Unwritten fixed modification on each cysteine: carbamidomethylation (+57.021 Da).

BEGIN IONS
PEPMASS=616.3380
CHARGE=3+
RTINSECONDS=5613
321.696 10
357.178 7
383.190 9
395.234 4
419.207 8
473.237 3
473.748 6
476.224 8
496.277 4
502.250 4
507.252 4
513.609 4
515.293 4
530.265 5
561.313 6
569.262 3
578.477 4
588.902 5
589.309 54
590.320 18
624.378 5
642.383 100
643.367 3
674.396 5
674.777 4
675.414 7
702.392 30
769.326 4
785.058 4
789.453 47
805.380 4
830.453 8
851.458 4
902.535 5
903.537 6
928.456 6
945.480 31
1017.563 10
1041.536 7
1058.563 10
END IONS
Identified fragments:
y6 642.38
y6++ 321.70
y7 789.45
y7++ 395.23
y8 902.54
y9 1017.56
b3 419.21
b4 476.22
b5 589.31
b6 702.39
b7 830.45
b8 945.48
b9 1058.56
y6-H2O 624.38
b8-NH3 928.46
b9-NH3 1041.54
a5 561.31
a6 674.40
int. LQD 357.18
int. PGID 383.19
int. DIFP 473.24
int. PGIDL 496.28
y8 13C 903.54
Hits:
1. RFDGLLQDIFPGIDLK (confidence 0.99)
Mods: none
Elemental formula: C86H135N21O24
Precursor mass error: -3.6 ppm
Explained intensity: 82%
Bond coverage: 8 of 15

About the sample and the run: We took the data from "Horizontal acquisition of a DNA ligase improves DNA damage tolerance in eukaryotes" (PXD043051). Species sampled: Adineta vaga. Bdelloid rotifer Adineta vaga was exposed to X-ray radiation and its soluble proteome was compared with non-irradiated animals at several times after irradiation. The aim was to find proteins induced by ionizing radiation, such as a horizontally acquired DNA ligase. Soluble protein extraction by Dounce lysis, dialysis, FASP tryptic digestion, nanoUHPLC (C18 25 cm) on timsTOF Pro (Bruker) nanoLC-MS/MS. Recorded for this sample: material: whole animal soluble protein extract. Digested with trypsin. The instrument was timsTOF Pro.